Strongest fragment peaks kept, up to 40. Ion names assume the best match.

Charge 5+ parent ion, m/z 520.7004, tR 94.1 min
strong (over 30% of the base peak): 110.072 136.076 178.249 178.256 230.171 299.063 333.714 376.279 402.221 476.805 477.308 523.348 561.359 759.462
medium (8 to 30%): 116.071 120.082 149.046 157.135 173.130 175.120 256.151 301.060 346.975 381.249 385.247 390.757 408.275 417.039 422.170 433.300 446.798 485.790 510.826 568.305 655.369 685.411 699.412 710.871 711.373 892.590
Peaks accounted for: 376.28 y1 | 433.30 y2 | 561.36 y4 | 759.46 y6 | 333.71 b4²⁺ | 892.59 b6 | 446.80 b6²⁺ | 510.83 b7²⁺ | 655.37 b10²⁺ | 381.25 b5-H2O²⁺ | 385.25 int TVAI | 110.07 Imm-H | 230.17 intact tag
Top candidate: (tmt)-VIHSLLQSSDTVAIM(ox)PTGAGK(tmt) (confidence 0.90)
PTMs: a TMT 6/10/11-plex tag on the N-terminus, oxidation on M15 and a TMT 6/10/11-plex tag on K21; Mass error: +7.7 ppm; Bond coverage: 8 of 20; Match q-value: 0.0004; Source protein: DNA helicase RecQ (Dhaf_2928, B8FYM8); Protein positions: 25-45

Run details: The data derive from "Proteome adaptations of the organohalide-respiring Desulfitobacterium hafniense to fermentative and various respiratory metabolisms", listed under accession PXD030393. Taxonomy: Desulfitobacterium hafniense DCB-2. The sample: strain: DCB-2; material: cells; extract: OFF-Gel peptide fraction; fraction: 09. Enzyme: trypsin. Recorded with HCD fragmentation (instrument: Orbitrap Fusion Lumos).